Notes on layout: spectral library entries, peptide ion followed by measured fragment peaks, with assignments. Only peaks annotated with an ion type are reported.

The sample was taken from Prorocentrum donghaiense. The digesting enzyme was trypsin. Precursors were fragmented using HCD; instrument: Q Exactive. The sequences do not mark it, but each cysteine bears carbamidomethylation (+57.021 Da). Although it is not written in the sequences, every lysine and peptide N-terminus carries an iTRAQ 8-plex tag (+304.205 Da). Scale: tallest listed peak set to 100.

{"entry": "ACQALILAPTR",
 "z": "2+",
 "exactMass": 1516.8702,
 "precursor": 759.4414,
 "moz": [101.071, 112.087, 158.092, 175.119, 199.107, 200.101, 259.140, 305.210, 348.252, 356.190, 360.131, 373.217, 376.247, 444.256, 473.218, 508.280, 536.276, 557.340, 664.334, 670.420, 735.372, 750.929, 783.506, 848.448, 854.538, 961.545, 965.576, 982.598, 1074.620, 1125.622, 1142.636, 1145.669],
 "i": [7, 7, 7, 61, 6, 5, 7, 25, 6, 49, 6, 39, 100, 29, 6, 6, 17, 17, 22, 25, 34, 8, 20, 36, 26, 38, 6, 26, 7, 6, 62, 18],
 "ann": ["Q immonium", "R-17 immonium", "y1-17", "y1", "int(PT)", "int(QA)", "y2-17", "cleaved tag", "a1", "y3-17", "int(CQA)", "y3", "b1", "y4", "int(CQAL)", "a2", "b2", "y5", "b3", "y6", "b4", "precursor-17^2", "y7", "b5", "y8", "b6", "y9-17", "y9", "b7", "y10-17", "y10", "b8"]}
Chance of being right: 0.99

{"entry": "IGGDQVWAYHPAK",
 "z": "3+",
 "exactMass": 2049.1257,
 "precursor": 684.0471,
 "moz": [101.071, 110.071, 136.075, 141.103, 159.091, 169.097, 235.119, 258.122, 273.133, 301.128, 305.208, 310.204, 358.135, 372.166, 378.738, 390.296, 418.292, 451.315, 475.316, 522.352, 532.335, 619.404, 647.361, 738.449, 756.457, 775.417, 874.487, 919.529, 1060.558, 1131.601, 1294.663],
 "i": [6, 100, 24, 8, 45, 2, 2, 2, 6, 7, 14, 8, 2, 2, 2, 2, 24, 29, 2, 13, 1, 62, 11, 4, 5, 26, 34, 2, 7, 14, 8],
 "ann": ["Q immonium", "H immonium", "Y immonium", "int(PA-28)", "W immonium", "int(PA)", "int(HP)", "int(WA)", "int(YH-28)", "int(YH)", "cleaved tag", "y3^2", "int(GGDQ)", "int(AYH)", "y4^2", "a1", "b1", "y1", "b2", "y2", "b3", "y3", "b4", "y4-18", "y4", "b5", "b6", "y5", "b7", "b8", "b9"]}
Chance of being right: 0.99

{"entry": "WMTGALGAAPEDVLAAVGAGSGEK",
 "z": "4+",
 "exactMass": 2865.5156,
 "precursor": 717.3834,
 "moz": [102.055, 104.053, 159.092, 305.210, 451.315, 491.284, 562.346, 580.359, 622.328, 637.382, 780.399, 781.424, 851.431, 852.453, 909.488, 1021.542, 1092.573, 1163.615],
 "i": [19, 22, 38, 47, 100, 18, 10, 14, 10, 11, 14, 20, 31, 20, 16, 14, 6, 11],
 "ann": ["E immonium", "M immonium", "W immonium", "cleaved tag", "y1", "b1", "y2-18", "y2", "b2", "y3", "b4", "y5", "b5", "y15^2", "y7", "b7", "b8", "b9"]}
Chance of being right: 0.99

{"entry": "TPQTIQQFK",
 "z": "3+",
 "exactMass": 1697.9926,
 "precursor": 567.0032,
 "moz": [101.071, 305.211, 309.155, 327.165, 406.258, 451.315, 598.385, 631.371, 709.413, 714.405, 726.452, 732.415, 827.501, 837.474, 845.490, 854.504],
 "i": [24, 21, 26, 5, 100, 55, 34, 21, 6, 28, 5, 26, 5, 16, 4, 6],
 "ann": ["Q immonium", "cleaved tag", "int(PQT-18)", "int(PQT)", "b1", "y1", "y2", "b3", "y3-17", "b4-18", "y3", "b4", "b5-18", "y4-17", "b5", "y4"]}
Chance of being right: 0.99